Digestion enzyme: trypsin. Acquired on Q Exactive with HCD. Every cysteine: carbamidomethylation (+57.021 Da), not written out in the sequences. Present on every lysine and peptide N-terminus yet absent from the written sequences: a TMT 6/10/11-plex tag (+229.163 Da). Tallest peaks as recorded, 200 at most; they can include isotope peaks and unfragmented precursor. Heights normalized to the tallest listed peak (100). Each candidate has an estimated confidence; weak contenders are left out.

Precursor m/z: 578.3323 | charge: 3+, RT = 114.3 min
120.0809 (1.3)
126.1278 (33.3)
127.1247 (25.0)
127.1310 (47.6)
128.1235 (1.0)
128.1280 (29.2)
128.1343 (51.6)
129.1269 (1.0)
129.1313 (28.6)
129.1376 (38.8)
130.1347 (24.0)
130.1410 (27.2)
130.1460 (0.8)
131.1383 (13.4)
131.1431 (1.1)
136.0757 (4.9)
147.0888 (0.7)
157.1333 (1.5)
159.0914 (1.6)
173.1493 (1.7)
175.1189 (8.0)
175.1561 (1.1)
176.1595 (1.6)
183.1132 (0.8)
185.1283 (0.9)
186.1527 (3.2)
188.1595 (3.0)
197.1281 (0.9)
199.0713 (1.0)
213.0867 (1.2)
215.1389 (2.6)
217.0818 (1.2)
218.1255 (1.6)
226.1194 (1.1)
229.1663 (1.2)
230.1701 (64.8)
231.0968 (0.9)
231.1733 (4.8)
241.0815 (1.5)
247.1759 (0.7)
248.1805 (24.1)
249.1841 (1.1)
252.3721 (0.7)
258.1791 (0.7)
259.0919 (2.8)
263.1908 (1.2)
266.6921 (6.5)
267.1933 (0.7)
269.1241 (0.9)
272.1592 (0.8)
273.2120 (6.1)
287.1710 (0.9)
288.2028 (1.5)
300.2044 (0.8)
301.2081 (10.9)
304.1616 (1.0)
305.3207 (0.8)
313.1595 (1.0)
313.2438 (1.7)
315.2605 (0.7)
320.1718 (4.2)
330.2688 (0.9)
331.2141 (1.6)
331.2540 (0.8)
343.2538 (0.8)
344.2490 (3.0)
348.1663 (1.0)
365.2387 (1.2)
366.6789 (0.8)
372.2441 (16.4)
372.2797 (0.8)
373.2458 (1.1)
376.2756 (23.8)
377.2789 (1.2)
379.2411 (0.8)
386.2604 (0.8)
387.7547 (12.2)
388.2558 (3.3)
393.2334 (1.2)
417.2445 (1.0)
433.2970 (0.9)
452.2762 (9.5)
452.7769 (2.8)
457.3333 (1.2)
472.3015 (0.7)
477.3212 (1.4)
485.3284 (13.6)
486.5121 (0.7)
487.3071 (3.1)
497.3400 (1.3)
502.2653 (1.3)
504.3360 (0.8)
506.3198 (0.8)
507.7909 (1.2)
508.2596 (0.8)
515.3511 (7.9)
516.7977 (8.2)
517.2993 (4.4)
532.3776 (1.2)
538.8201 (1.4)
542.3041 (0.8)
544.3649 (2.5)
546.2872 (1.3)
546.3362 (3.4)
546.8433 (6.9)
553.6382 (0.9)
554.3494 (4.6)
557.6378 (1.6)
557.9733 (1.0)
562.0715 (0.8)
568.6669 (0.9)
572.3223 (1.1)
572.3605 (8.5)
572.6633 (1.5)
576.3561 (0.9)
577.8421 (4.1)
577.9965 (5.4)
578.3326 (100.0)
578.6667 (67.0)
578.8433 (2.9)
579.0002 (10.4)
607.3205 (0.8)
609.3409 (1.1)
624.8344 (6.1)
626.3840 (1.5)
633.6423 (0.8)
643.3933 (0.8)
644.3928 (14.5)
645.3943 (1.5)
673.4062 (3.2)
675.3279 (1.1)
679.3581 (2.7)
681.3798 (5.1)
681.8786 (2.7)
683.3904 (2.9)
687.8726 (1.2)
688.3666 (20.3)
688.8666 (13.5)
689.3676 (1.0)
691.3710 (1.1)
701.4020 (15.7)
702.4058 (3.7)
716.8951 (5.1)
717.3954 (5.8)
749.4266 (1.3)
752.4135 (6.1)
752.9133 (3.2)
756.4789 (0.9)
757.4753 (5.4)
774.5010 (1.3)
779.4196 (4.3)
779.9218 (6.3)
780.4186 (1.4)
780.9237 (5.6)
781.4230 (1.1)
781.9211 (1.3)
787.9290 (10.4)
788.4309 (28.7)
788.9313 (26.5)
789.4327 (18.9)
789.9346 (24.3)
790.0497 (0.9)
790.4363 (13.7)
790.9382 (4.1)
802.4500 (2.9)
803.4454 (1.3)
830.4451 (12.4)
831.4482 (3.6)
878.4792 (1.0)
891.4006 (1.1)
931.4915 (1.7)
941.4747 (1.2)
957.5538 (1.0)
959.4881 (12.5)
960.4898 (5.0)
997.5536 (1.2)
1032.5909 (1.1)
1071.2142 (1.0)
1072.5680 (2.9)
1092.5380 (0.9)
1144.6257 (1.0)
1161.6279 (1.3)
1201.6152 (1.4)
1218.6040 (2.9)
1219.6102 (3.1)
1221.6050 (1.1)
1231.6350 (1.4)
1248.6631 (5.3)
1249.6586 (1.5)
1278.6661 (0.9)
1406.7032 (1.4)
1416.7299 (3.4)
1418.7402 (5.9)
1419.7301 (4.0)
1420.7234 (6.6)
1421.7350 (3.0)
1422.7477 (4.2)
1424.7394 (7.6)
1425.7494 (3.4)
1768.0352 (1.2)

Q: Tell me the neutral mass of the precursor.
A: That works out to 1731.975 Da: (m/z − 1.00728) × 3.

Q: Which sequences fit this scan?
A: AALSEEELERK, firm

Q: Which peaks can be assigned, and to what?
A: 376.28 y1; 532.38 y2; 266.69 y2++; 331.21 y3++; 774.50 y4; 387.75 y4++; 452.28 y5++; 1032.59 y6; 516.80 y6++; 1161.63 y7; 1248.66 y8; 624.83 y8++; 681.38 y9++; 716.90 y10++; 301.21 b1; 372.24 b2; 485.33 b3; 572.36 b4; 701.40 b5; 830.45 b6; 959.49 b7; 1072.57 b8; 1201.62 b9; 679.36 b10++; 515.35 y2-NH3; 258.18 y2-NH3++; 644.39 y3-NH3; 757.48 y4-NH3; 379.24 y4-NH3++; 507.79 y6-H2O++; 1231.64 y8-NH3; 554.35 b4-H2O; 683.39 b5-H2O; 941.47 b7-H2O; 273.21 a1; 344.25 a2; 457.33 a3; 544.36 a4; 673.41 a5; 802.45 a6; 931.49 a7; 572.66 precursor-NH3+++; 578.33 precursor+++; 157.13 int. AL-CO; 185.13 int. AL; 199.07 int. SE-H2O; 217.08 int. SE; 231.10 int. EE-CO; 241.08 int. EE-H2O; 259.09 int. EE; 272.16 int. ALS; 230.17 cleaved tag; 126.13 reporter ion; 127.12 reporter ion; 127.13 reporter ion; 128.12 reporter ion; 128.13 reporter ion; 128.13 reporter ion; 129.13 reporter ion; 129.13 reporter ion; 129.14 reporter ion; 130.13 reporter ion; 130.14 reporter ion; 130.15 reporter ion; 131.14 reporter ion; 131.14 reporter ion; 231.17 cleaved tag 13C; 267.19 y2++ 13C; 373.25 b2 13C; 377.28 y1 13C; 388.26 y4++ 13C; 452.78 y5++ 13C; 517.30 y6++ 13C; 578.67 precursor+++ 13C; 579.00 precursor+++ 13C2; 645.39 y3-NH3 13C; 681.88 y9++ 13C; 702.41 b5 13C; 717.40 y10++ 13C; 831.45 b6 13C; 960.49 b7 13C; 1249.66 y8 13C

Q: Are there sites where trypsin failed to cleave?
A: 1 skipped, after R10.